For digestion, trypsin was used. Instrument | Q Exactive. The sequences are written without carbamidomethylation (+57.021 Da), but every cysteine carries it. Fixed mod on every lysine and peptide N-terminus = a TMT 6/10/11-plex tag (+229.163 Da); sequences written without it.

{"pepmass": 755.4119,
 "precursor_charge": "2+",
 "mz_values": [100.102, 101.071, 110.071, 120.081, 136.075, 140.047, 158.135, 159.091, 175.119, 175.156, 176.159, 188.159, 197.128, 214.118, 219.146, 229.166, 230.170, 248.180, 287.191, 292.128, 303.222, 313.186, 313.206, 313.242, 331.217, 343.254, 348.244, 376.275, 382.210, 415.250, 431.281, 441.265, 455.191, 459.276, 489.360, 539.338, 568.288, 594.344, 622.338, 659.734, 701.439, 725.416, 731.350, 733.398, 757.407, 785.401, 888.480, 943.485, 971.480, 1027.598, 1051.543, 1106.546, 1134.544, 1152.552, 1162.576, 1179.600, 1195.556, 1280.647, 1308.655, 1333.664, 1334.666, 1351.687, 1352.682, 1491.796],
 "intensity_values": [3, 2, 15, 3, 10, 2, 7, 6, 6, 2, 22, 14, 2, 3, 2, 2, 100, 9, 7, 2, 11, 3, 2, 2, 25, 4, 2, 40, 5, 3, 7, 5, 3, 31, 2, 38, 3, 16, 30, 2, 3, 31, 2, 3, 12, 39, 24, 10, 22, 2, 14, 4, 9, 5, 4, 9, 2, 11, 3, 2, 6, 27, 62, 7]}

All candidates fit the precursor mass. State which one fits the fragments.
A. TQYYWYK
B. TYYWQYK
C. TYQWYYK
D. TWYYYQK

Answer: A (TQYYWYK). For the b and y ions, the match counts are 12 for A, 6 for B, 8 for C and 4 for D.

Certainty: 99%
Assigned peaks:
376.275,y1+ +K
539.338,y2+ +Y
725.416,y3+ +W
888.480,y4+ +Y
1051.543,y5+ +Y
1179.600,y6+ +Q
331.217,b1+ +T
459.276,b2+ +Q
622.338,b3+ +Y
785.401,b4+ +Y
971.480,b5+ +W
1134.544,b6+ +Y
1162.576,y6-NH3+
441.265,b2-H2O+
303.222,a1+
431.281,a2+
594.344,a3+
757.407,a4+
943.485,a5+
1106.546,a6+
292.128,QY internal
455.191,QYY internal
101.071,imm. Q
136.075,imm. Y
159.091,imm. W
230.170,whole tag